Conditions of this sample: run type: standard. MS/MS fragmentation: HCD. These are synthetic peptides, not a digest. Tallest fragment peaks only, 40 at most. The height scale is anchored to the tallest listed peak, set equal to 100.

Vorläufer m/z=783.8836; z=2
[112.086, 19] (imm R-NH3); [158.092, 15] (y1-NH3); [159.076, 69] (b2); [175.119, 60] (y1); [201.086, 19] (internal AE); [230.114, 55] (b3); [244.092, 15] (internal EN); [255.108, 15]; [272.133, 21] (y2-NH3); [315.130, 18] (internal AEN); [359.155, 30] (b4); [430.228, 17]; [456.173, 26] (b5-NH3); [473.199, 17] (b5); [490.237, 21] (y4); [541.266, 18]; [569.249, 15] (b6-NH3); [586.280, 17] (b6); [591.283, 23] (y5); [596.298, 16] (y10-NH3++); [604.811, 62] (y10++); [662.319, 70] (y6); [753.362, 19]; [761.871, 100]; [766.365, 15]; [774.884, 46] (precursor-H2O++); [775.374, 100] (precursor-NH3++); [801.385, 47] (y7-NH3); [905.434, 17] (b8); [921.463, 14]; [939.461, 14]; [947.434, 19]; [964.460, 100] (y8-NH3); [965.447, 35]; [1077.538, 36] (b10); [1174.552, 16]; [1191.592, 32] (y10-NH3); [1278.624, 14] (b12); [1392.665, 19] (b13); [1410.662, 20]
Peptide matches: {"TGAENLYRATSNNR": "99%"}
Elemental formula: C63H103N23O24; Monoisotopic mass: 1565.7546 Da; Intensity explained: 77%; Measured neutral mass: 1565.753 Da; Order taken from the database: T1-G2, Y7-R8, S11-N12